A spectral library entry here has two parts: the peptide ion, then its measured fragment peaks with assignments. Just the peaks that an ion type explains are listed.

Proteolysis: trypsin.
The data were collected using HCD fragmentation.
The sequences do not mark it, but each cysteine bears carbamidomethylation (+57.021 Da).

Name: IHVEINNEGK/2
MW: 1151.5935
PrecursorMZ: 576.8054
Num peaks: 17
129.102 85 y(1)-H2O
130.086 18 y(1)-NH3
147.113 21 y(1)
204.134 25 y(2)
223.155 27 a(2)
251.150 100 b(2)
350.219 16 b(3)
447.220 12 y(4)
479.259 11 b(4)
520.260 53 y(9)^2+
544.232 10 y(5)-NH3
561.263 16 y(5)
674.351 14 y(6)
803.391 37 y(7)
885.427 13 y(8)-NH3
902.456 65 y(8)
1039.520 10 y(9)
Estimated probability: 99%

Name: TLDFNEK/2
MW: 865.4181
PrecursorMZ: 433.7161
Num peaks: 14
102.055 7 immonium E
120.081 23 immonium F
129.102 60 y(1)-H2O
130.086 24 y(1)-NH3
147.113 42 y(1)
187.144 100 a(2)
215.139 8 b(2)
258.144 14 y(2)-H2O
276.157 13 y(2)
377.145 6 internal DFN
390.198 8 y(3)
537.266 12 y(4)
652.293 33 y(5)
765.373 5 y(6)
Estimated probability: 99%

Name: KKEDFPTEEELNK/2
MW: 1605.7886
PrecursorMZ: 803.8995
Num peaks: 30
244.128 20 y(2)-NH3
257.197 34 b(2)
261.156 66 y(2)
357.218 11 y(3)-NH3
374.240 19 y(3)
386.241 15 b(3)
483.262 16 b(4)-H2O
501.268 31 b(4)
503.280 21 y(4)
617.293 21 b(10)^2+
630.331 13 b(5)-H2O
632.329 16 y(5)
648.334 57 b(5)
731.337 11 y(12)-NH3^2+
739.852 30 y(12)^2+
795.394 19 p-NH3^2+
942.447 16 y(8)-NH3
957.452 10 b(8)-H2O
959.466 100 y(8)
975.475 13 b(8)
1104.521 16 b(9)
1106.535 57 y(9)
1221.575 25 y(10)
1233.553 25 b(10)
1318.657 17 a(11)
1333.594 28 y(11)-NH3
1346.652 37 b(11)
1350.589 63 y(11)
1461.670 23 y(12)-NH3
1478.710 19 y(12)
Estimated probability: 99%